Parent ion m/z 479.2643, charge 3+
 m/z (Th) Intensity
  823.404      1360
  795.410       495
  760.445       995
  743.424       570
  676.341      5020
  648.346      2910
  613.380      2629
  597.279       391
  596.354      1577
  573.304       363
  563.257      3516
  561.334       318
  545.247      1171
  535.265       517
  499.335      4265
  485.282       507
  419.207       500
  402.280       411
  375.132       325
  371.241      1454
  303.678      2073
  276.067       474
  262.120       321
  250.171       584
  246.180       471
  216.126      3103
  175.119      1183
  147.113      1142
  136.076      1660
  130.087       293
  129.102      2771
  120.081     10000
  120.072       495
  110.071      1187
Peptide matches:
- RFDGSLFNPVRK [firm]
PTMs: none
Formula: C65H102N20O17
Source protein: Type-2 restriction enzyme (SMU_506, Q8DVI2)
Protein positions: 221-232
Species: Streptococcus mutans
Precursor neutral mass: 1434.771 Da
Residues the ladder does not order: R1-D3, G4-S5, V10-R11
What each peak is:
120.081 → imm(F)
676.341 → b6
499.335 → y4
563.257 → b5
648.346 → a6
129.102 → y1-H2O
613.380 → y5
596.354 → y5-NH3
823.404 → b7
545.247 → b5-H2O
147.113 → y1
760.445 → y6
250.171 → y4++
743.424 → y6-NH3
535.265 → a5
419.207 → b3
795.410 → a7
402.280 → y3
262.120 → internal-FN
130.087 → y1-NH3

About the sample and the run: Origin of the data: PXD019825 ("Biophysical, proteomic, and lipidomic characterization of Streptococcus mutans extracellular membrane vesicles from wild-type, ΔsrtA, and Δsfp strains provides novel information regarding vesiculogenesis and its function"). Source organism: Streptococcus mutans serotype C. Digestion: trypsin. Data acquired on Q Exactive HF.